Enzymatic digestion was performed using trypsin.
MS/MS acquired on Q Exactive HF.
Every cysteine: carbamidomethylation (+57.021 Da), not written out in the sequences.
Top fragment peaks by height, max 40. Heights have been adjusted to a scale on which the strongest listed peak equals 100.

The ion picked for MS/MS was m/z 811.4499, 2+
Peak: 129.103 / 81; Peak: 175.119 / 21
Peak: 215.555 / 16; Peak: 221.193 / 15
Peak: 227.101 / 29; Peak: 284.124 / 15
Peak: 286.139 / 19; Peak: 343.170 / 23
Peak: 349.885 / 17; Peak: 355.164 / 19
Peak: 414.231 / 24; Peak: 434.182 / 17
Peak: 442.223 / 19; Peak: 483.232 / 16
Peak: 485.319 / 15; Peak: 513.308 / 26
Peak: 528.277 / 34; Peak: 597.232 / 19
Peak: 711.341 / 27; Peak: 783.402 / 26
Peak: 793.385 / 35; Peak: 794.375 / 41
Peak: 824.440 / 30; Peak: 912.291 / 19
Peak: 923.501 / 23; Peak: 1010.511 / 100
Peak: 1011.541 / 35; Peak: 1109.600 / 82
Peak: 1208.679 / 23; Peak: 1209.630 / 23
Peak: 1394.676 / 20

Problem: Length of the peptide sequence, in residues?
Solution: Number of residues: 15.

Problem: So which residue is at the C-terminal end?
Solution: Arginine [R].

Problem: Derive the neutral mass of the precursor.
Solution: 1620.885 Da. Working: subtract the proton mass 1.00728 from the m/z, then multiply by 2.

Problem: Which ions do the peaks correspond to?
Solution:
1010.511: y9
1109.600: y10
824.440: y7
711.341: y6
513.308: b5
414.231: b4
343.170: y3-NH3
1208.679: y11
923.501: y8
175.119: y1
286.139: DAV internal

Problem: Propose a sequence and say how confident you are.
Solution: VKDAVVSVITYSANR
Reliability: 0.98

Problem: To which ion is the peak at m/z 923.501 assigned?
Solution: The annotation at m/z 923.501 is y8, which stands for the last 8 residues (VITYSANR), charge 1+.

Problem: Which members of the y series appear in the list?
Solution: y1, y6, y7, y8, y9, y10 and y11.

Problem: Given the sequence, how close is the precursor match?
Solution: With a calculated m/z of 811.4490, the error comes to +1.1 ppm.

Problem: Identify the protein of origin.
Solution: Serine protease (SP_2239, A0A0H2US63), residues 68 to 82.